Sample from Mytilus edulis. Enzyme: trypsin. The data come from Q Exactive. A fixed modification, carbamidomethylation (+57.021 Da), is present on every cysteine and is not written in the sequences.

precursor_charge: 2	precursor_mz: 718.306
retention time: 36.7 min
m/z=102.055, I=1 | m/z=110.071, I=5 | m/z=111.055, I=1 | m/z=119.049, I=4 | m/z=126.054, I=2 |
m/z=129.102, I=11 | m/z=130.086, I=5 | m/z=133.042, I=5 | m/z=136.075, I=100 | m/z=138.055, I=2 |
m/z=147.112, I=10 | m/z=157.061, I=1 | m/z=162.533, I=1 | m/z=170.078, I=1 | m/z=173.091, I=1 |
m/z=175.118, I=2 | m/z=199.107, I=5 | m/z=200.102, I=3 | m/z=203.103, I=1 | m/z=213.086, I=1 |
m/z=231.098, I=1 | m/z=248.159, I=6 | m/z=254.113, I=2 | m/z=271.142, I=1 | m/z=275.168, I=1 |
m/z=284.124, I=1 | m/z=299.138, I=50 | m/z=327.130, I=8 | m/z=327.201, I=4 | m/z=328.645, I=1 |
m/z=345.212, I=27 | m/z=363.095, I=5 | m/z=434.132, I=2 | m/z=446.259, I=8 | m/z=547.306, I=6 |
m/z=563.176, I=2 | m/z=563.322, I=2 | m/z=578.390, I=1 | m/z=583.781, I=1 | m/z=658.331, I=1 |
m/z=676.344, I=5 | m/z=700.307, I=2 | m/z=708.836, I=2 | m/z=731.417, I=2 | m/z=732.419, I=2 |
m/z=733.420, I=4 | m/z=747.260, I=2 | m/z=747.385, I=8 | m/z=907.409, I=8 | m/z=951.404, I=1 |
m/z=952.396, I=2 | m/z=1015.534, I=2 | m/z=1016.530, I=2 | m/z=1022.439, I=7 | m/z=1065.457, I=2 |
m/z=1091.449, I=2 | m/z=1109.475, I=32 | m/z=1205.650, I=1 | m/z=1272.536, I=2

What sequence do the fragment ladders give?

Charge 2+ and m/z 718.306 put the neutral mass of the precursor at 1434.597 Da.

y ladder from the C-terminus, baseline water + proton = 19.018:
y1 147.112: +128.094 = K
y2 248.159: +101.047 = T
y3 345.212: +97.053 = P
y4 446.259: +101.047 = T
y5 547.306: +101.047 = T
y6 676.344: +129.038 = E
y7 747.385: +71.041 = A
y8 907.409: +160.024 = C(+57.02)
y9 1022.439: +115.030 = D
y10 1109.475: +87.036 = S
y11 1272.536: +163.061 = Y
From the last y ion to the whole peptide (MH+): 163.07 = Y

Peptide: YYSDCAETTPTK | calculated mass: 1434.597 Da.

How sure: confident, 99%
Matched peaks: 102.055 imm E, 129.102 y1-H2O, 130.086 y1-NH3, 133.042 imm C(cam), 136.075 imm Y, 147.112 y1, 199.107 internal TP, 203.103 internal TT, 213.086 internal ET-H2O, 231.098 internal ET, 248.159 y2, 299.138 a2, 327.130 b2, 327.201 y3-H2O, 345.212 y3, 363.095 internal SDC, 434.132 internal SDCA, 446.259 y4, 547.306 y5, 658.331 y6-H2O, 676.344 y6, 747.385 y7, 907.409 y8, 1022.439 y9, 1109.475 y10, 1272.536 y11